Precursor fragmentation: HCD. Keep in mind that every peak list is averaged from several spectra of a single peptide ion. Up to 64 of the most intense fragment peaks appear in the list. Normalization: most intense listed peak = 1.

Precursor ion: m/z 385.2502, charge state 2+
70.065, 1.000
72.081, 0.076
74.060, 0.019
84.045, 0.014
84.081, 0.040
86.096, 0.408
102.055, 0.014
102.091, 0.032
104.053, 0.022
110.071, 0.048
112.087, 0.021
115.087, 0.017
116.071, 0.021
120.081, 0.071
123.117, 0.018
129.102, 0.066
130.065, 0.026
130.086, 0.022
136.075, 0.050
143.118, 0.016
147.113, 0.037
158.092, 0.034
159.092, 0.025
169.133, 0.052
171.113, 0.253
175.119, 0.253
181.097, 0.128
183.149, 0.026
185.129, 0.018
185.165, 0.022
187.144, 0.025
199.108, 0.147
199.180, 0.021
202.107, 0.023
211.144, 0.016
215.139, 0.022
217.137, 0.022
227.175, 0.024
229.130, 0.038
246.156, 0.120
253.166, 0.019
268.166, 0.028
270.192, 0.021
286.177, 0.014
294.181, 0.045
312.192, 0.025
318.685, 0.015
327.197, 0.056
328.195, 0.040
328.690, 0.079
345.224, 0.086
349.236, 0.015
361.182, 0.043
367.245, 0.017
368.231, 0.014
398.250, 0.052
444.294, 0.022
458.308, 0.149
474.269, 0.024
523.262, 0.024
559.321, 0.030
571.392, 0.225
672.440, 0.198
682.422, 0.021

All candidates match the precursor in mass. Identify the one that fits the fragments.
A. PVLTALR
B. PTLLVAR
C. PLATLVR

Best fit: B

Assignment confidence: confident
Matched peaks: y1 +R 175.119 | y2 +A 246.156 | y3 +V 345.224 | y4 +L 458.308 | y5 +L 571.392 | y6 +T 672.440 | b2 +PT 199.108 | b3 +L 312.192 | y1-NH3 158.092 | y2-NH3 229.130 | y3-NH3 328.195 | b2-H2O 181.097 | b3-H2O 294.181 | a2 171.113 | int(TL-CO) 187.144 | int(LL-CO) 199.180 | int(TL) 215.139 | int(LL) 227.175 | imm. P 70.065 | imm. V 72.081 | imm. T 74.060 | imm. L/I 86.096 | imm. R-NH3 112.087